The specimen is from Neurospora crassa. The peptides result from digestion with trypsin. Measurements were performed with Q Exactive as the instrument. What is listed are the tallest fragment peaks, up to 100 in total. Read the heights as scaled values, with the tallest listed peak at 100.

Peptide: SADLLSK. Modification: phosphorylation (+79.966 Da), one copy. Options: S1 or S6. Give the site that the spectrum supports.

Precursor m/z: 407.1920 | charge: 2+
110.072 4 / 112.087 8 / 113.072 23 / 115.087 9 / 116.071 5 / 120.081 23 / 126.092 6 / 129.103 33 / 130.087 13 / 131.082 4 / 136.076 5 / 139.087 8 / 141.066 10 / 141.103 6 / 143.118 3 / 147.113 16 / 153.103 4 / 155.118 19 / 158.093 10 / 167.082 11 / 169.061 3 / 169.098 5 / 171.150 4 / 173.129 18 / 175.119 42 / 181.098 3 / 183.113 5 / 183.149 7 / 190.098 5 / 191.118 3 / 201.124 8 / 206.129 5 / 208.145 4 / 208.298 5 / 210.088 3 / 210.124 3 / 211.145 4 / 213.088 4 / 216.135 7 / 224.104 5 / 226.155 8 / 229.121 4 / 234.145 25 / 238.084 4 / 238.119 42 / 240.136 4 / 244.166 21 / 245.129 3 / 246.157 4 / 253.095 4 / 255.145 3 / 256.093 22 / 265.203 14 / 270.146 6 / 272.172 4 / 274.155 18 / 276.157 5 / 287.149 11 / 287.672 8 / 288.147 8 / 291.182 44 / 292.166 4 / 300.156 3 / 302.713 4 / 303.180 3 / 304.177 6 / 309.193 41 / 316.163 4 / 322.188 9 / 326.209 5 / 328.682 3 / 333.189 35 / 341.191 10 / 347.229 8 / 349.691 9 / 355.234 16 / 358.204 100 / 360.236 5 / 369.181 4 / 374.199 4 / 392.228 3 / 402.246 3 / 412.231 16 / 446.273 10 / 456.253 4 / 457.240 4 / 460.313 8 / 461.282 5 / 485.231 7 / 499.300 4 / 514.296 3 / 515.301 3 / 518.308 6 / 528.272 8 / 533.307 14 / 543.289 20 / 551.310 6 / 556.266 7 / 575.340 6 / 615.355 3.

The modification resides on S1; written in full, S[Phospho]ADLLSK. S1, not S6, is consistent with y2 at 234.145, y3 at 347.229 and y4 at 460.313.

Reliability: 0.99
Labelled peaks: 147.11 -> y1, 234.15 -> y2, 347.23 -> y3, 460.31 -> y4, 575.34 -> y5, 129.10 -> y1-H2O, 130.09 -> y1-NH3, 216.14 -> y2-H2O, 141.07 -> b2-H3PO4, 256.09 -> b3-H3PO4, 369.18 -> b4-H3PO4, 358.20 -> precursor-H3PO4²⁺, 300.16 -> ADL internal